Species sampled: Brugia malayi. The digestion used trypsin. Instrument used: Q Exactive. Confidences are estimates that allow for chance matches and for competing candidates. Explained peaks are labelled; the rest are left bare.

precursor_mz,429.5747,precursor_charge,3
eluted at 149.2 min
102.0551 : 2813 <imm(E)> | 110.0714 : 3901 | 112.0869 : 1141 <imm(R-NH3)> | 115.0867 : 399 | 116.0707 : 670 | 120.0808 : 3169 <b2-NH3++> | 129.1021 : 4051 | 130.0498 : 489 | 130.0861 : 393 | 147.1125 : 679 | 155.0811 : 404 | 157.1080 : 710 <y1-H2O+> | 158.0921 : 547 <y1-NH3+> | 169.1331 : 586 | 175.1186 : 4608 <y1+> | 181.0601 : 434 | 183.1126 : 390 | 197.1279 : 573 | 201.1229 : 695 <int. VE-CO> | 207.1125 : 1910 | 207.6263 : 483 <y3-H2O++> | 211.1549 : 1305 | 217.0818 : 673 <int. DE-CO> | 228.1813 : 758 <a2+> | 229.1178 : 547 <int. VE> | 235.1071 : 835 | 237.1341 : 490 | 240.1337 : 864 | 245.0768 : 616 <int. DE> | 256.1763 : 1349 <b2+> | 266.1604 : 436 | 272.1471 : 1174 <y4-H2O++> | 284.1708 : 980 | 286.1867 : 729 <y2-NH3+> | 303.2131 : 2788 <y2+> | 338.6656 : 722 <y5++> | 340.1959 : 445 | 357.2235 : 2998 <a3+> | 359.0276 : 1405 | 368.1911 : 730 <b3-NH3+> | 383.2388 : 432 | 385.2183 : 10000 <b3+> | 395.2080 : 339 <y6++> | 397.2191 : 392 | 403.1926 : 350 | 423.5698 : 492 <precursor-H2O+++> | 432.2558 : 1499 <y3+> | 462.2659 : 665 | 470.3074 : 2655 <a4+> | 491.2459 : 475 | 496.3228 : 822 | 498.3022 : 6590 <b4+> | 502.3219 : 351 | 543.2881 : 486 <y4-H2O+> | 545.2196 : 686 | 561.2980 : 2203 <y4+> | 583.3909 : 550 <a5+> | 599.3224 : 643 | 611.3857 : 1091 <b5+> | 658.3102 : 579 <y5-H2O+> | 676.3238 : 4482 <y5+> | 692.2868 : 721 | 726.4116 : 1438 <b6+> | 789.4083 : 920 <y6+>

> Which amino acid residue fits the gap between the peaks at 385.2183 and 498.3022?
A difference of 113.0839 is observed; it matches leucine or isoleucine (L/I), residue mass 113.0841.

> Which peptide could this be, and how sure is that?
RVEILDEEKR (0.99)